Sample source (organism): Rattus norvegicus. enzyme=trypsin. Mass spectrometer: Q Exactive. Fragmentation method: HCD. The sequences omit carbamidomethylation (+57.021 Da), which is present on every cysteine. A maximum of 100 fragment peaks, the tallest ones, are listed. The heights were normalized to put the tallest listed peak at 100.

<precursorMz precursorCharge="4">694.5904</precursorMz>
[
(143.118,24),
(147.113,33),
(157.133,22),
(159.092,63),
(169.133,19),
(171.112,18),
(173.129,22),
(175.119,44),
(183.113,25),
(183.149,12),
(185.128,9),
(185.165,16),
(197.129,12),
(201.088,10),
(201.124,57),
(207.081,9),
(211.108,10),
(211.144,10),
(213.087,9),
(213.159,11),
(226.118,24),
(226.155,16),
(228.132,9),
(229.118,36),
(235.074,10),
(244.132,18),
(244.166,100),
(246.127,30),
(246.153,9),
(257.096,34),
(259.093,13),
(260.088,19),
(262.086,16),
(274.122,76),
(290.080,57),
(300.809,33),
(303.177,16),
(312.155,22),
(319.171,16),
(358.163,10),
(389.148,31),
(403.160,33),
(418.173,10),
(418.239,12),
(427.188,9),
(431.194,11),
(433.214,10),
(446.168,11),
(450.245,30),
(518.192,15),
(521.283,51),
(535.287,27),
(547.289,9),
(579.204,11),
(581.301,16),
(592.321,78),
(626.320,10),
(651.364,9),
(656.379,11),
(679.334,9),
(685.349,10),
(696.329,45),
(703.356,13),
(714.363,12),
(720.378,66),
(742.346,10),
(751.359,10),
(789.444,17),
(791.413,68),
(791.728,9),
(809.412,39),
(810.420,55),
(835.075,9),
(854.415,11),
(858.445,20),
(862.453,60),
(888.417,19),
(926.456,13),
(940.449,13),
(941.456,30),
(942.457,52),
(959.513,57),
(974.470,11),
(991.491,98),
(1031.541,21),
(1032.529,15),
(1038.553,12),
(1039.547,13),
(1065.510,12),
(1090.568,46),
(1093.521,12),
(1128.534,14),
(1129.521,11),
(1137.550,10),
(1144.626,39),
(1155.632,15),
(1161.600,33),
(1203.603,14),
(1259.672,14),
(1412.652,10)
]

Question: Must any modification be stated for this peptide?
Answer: No, there is none to report.

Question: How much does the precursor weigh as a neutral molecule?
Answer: The neutral mass is 2774.332 Da, from (m/z − 1.00728) × 4.

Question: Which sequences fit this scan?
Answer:
- ICEVEEGDKPDVDKAVEAAQAAFQR - 0.99

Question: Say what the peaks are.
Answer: 175.119 -> y1, 303.177 -> y2, 450.245 -> y3, 521.283 -> y4, 592.321 -> y5, 720.378 -> y6, 791.413 -> y7, 862.453 -> y8, 991.491 -> y9, 1090.568 -> y10, 1161.600 -> y11, 581.301 -> y11 2+, 858.445 -> y16 2+, 1137.550 -> y21 2+, 791.728 -> y22 3+, 274.122 -> b2, 403.160 -> b3, 433.214 -> y3-NH3, 703.356 -> y6-NH3, 974.470 -> y9-NH3, 1128.534 -> y21-H2O 2+, 246.127 -> a2, 312.155 -> int(PDV), 358.163 -> int(EVE), 389.148 -> int(CEV), 518.192 -> int(CEVE)
Looks chimeric with: SGDWMIDYVSGR/2 at m/z 693.31, with 260.088 -> b3, 319.171 -> y3, 418.239 -> y4, 446.168 -> b4, 696.329 -> y6, 809.412 -> y7, 940.449 -> y8